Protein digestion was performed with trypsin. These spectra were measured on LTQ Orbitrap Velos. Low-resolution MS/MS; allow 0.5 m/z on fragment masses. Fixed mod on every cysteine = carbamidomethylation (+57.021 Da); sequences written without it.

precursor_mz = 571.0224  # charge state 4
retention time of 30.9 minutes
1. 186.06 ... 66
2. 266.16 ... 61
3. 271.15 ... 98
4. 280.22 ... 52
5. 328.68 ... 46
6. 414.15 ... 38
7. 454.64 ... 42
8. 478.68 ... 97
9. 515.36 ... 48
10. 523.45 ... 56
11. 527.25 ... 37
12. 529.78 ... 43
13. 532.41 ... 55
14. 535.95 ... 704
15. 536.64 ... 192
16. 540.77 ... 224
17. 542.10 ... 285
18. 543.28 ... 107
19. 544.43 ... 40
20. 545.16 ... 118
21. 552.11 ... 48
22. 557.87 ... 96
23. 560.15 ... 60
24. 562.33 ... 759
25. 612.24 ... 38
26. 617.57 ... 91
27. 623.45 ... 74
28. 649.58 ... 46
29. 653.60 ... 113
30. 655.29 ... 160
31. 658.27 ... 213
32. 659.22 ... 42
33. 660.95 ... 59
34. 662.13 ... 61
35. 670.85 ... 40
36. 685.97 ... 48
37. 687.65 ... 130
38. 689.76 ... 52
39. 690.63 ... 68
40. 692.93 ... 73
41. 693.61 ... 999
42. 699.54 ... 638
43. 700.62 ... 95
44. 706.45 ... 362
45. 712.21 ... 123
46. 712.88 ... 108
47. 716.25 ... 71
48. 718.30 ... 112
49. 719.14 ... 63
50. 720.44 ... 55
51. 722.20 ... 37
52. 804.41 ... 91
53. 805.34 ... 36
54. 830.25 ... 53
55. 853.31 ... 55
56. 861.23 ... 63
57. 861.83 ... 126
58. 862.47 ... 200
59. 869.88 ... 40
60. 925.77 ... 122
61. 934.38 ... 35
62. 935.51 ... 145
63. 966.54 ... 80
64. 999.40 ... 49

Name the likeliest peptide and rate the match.
GKDIEDGDKFICNDDFKHK
How sure: very high

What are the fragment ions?
186.06: b2
266.16: y2-H2O
414.15: b4
542.10: y13 3+
658.27: b6
659.22: b6 13C
699.54: y17 3+
804.41: b14 2+
830.25: b8
861.83: b15 2+
869.88: y14 2+
934.38: y15 2+
935.51: b16 2+

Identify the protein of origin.
Cullin-4B (CUL4B, Q13620), residues 799 to 817.

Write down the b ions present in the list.
b2, b4, b6, b8, b14, b15 and b16.

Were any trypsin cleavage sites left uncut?
3, located after K2, K9 and K17.

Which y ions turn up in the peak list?
y13, y14, y15 and y17.